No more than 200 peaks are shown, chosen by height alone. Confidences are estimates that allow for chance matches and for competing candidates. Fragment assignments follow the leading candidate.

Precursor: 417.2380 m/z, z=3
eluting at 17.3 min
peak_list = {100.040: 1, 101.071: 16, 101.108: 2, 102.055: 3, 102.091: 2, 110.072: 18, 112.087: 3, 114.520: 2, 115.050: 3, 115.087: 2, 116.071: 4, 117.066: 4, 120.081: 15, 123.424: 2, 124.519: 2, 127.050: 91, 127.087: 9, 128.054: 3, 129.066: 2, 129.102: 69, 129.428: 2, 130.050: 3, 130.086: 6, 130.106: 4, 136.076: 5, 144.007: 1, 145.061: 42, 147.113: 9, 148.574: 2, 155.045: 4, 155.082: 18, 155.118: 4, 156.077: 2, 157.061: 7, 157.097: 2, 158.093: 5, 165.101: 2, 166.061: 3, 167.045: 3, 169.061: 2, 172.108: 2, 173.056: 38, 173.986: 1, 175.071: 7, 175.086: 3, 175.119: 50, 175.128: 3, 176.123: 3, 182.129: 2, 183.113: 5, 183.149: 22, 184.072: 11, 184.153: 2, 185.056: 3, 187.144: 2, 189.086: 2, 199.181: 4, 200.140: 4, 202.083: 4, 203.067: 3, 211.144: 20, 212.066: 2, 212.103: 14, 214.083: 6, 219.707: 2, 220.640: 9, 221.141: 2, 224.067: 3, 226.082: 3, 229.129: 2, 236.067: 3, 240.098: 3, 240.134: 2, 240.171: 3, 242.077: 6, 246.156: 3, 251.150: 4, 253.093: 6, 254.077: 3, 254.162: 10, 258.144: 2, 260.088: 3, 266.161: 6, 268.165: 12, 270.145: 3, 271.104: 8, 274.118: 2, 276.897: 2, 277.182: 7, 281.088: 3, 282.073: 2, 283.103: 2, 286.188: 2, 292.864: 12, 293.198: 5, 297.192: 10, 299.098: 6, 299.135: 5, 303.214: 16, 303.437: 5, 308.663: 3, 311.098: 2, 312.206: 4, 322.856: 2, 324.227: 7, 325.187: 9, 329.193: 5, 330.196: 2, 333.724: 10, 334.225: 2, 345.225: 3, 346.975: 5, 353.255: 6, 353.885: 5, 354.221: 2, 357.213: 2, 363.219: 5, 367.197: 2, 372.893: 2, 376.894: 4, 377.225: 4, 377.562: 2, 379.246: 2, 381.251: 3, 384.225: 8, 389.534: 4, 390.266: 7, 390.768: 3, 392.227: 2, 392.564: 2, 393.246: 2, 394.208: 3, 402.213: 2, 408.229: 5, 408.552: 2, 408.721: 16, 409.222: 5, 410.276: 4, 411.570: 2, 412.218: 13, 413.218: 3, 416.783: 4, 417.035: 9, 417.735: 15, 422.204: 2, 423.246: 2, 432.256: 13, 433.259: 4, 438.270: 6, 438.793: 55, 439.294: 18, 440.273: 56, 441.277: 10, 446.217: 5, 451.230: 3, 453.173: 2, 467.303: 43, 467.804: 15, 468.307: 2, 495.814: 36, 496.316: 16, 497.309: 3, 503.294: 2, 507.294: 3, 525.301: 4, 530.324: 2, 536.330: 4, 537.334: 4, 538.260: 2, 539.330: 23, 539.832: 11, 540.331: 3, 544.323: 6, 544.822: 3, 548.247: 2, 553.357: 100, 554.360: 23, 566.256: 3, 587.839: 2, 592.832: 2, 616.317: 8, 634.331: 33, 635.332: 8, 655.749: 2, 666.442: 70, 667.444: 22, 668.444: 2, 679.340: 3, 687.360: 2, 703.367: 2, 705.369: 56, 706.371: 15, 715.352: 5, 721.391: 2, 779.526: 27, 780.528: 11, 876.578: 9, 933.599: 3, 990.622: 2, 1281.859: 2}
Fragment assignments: 175.119 = y1 +R, 303.214 = y2 +K, 440.273 = y3 +H, 220.640 = y3++, 553.357 = y4 +I, 277.182 = y4++, 666.442 = y5 +I, 333.724 = y5++, 779.526 = y6 +L, 390.266 = y6++, 876.578 = y7 +P, 438.793 = y7++, 933.599 = y8 +G, 467.303 = y8++, 990.622 = y9 +G, 495.814 = y9++, 539.330 = y10++ +S, 173.056 = b2 +GD, 260.088 = b3 +S, 158.093 = y1-NH3, 286.188 = y2-NH3, 423.246 = y3-NH3, 536.330 = y4-NH3, 530.324 = y10-H2O++, 587.839 = y11-H2O++, 155.045 = b2-H2O, 242.077 = b3-H2O, 299.098 = b4-H2O, 453.173 = b6-H2O, 566.256 = b7-H2O, 679.340 = b8-H2O, 145.061 = a2, 115.050 = int. GG, 127.087 = int. GP-CO, 155.082 = int. GP, 175.071 = int. DS-CO, 183.149 = int. PL-CO, 184.072 = int. SGG-H2O, 185.056 = int. DS-H2O, 202.083 = int. SGG, 203.067 = int. DS, 211.144 = int. PL, 212.103 = int. GGP, 251.150 = int. IH, 266.161 = int. HK, 268.165 = int. GPL, 299.135 = int. SGGP, 324.227 = int. PLI, 325.187 = int. GGPL, 379.246 = int. IHK, 381.251 = int. GPLI, 101.108 = Imm-K, 110.072 = Imm-H, 112.087 = Imm-R-NH3, 176.123 = y1 13C, 184.153 = int. PL-CO 13C, 221.141 = y3++ 13C, 334.225 = y5++ 13C, 390.768 = y6++ 13C, 439.294 = y7++ 13C, 441.277 = y3 13C, 467.804 = y8++ 13C, 468.307 = y8++ 13C2, 496.316 = y9++ 13C, 539.832 = y10++ 13C, 540.331 = y10++ 13C2, 554.360 = y4 13C, 667.444 = y5 13C, 668.444 = y5 13C2, 780.528 = y6 13C
Putative IDs:
1. GDSGGPLIIHKR [0.99]
PTMs: none | Formula: C54H92N18O16 | Error: -1.4 ppm | Bond coverage: 10 of 11 | Neutral mass: 1248.692 Da

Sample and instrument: The proteins underwent trypsin digestion. MS instrument: Q Exactive HF-X.